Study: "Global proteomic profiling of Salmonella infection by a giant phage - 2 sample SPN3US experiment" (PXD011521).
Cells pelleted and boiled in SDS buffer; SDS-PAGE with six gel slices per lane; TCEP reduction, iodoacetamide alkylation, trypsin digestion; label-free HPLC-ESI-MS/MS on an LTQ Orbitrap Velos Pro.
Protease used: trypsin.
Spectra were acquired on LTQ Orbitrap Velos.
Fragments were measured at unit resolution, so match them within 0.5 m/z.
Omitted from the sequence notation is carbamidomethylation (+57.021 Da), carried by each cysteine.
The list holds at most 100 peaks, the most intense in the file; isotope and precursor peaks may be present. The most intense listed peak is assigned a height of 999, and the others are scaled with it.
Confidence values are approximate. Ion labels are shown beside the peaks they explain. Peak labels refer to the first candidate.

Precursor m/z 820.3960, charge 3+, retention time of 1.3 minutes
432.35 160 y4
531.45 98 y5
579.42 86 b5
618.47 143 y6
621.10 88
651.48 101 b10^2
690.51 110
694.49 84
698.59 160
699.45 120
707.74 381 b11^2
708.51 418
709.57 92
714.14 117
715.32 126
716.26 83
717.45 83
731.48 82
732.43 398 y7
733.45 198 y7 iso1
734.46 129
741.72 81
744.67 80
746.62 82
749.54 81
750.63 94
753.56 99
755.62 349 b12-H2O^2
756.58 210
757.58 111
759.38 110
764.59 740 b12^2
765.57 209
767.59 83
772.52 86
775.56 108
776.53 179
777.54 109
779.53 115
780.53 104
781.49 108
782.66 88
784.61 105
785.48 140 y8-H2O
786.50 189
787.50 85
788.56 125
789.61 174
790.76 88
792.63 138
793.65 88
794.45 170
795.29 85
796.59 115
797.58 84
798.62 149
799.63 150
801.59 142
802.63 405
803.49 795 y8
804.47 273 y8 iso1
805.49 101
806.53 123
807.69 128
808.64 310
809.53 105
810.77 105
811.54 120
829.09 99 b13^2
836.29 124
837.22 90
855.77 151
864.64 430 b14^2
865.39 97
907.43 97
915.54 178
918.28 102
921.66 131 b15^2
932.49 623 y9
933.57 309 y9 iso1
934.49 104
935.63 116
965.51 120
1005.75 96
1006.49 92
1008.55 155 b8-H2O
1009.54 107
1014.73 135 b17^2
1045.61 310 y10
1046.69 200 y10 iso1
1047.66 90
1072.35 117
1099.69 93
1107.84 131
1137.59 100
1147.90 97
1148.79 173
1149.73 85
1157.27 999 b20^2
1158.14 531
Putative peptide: NTLLHEQW(kyn)CDLLEANSVDAVK, probability 90%
PTMs: oxidation to kynurenine on W8 | Mass error: -5.6 ppm | Intensity explained: 42% | Bond coverage: 10 of 20 | Residues whose order the peaks leave open: N1-H5, E6-D10, D18-V20